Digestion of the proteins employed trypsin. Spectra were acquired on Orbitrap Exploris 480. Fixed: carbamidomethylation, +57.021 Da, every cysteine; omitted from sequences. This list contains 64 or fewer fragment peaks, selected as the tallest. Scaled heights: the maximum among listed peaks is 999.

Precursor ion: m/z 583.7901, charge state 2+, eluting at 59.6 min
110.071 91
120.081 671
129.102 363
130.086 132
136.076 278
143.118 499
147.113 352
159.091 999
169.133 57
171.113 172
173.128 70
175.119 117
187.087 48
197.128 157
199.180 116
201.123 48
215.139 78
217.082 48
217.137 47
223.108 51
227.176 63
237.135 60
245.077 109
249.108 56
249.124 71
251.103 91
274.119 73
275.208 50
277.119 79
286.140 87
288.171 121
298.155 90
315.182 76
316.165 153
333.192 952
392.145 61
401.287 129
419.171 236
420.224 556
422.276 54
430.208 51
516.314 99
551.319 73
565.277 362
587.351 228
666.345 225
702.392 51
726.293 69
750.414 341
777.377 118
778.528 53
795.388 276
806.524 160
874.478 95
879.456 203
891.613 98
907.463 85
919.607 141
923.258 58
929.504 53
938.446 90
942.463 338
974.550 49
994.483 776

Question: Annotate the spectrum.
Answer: 147.113 [y1+ +K] | 275.208 [y2+ +K] | 422.276 [y3+ +F] | 551.319 [y4+ +E] | 666.345 [y5+ +D] | 795.388 [y6+ +E] | 942.463 [y7+ +F] | 129.102 [y1-H2O+] | 130.086 [y1-NH3+] | 777.377 [y6-H2O+] | 197.128 [a2+] | 392.145 [internal FED] | 120.081 [imm. F]

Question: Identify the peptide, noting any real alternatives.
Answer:
1) [-17.0265]-QIFEDEFKK: 0.99